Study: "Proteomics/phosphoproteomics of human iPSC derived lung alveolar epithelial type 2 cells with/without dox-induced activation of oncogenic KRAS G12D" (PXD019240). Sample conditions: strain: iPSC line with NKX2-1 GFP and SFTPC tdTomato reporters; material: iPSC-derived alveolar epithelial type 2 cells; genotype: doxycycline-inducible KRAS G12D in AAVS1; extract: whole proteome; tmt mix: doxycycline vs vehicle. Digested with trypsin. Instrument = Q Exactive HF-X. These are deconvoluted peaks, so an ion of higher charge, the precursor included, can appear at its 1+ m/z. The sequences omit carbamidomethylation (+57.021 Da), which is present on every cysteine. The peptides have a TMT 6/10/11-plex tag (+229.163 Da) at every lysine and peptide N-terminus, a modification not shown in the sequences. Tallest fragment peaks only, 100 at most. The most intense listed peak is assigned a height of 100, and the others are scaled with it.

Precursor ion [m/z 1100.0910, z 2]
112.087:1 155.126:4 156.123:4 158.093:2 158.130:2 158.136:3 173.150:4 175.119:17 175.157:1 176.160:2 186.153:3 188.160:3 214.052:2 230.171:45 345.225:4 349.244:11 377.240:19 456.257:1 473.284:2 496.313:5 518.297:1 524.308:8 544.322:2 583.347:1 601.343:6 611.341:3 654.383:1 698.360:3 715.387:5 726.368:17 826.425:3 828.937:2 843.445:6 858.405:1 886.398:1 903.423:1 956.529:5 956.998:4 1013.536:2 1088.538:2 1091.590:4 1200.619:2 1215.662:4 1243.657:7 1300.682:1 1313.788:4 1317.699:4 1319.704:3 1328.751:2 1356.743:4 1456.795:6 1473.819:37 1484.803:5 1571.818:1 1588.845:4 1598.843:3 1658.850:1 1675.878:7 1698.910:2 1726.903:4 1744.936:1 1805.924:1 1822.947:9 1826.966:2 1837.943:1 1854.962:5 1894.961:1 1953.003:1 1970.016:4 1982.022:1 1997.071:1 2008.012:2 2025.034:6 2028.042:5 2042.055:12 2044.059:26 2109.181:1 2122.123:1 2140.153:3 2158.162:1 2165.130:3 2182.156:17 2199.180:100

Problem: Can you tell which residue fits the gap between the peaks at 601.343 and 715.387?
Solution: A gap of 114.044 fits asparagine (N), residue mass 114.043.

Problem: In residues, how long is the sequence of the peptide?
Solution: It has 15 residues.

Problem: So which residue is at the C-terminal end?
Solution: Arginine, symbol R.

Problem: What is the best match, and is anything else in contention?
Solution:
#1 FFSDCKIQNGAQGIR	firm

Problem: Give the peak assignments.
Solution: y1+ at 175.12, y3+ at 345.23, y4+ at 473.28, y5+ at 544.32, y6+ at 601.34, y7+ at 715.39, y8+ at 843.45, y9+ at 956.53, y10+ at 1313.79, y11+ at 1473.82, y12+ at 1588.85, y13+ at 1675.88, y14+ at 1822.95, b1+ at 377.24, b2+ at 524.31, b3+ at 611.34, b4+ at 726.37, b5+ at 886.40, b6+ at 1243.66, b7+ at 1356.74, b8+ at 1484.80, b9+ at 1598.84, b11+ at 1726.90, b12+ at 1854.96, y1-NH3+ at 158.09, y4-NH3+ at 456.26, y7-NH3+ at 698.36, y8-NH3+ at 826.43, y11-NH3+ at 1456.80, y12-NH3+ at 1571.82, y13-NH3+ at 1658.85, y14-NH3+ at 1805.92, b12-NH3+ at 1837.94, b13-NH3+ at 1894.96, a1+ at 349.24, a2+ at 496.31, a3+ at 583.35, a5+ at 858.41, a6+ at 1215.66, a7+ at 1328.75, a11+ at 1698.91, a12+ at 1826.97, p-NH3++ at 1091.59, p+ at 2199.18, internal CK at 518.30, immonium R-NH3 at 112.09, whole tag at 230.17

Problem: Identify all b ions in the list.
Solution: b1, b2, b3, b4, b5, b6, b7, b8, b9, b11 and b12.

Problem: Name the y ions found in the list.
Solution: y1, y3, y4, y5, y6, y7, y8, y9, y10, y11, y12, y13 and y14.

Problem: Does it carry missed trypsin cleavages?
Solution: Yes; the enzyme missed 1, after K6.

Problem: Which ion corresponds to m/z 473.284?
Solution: Peak m/z 473.284 -> y4+: the last 4 residues (QGIR), charge 1+.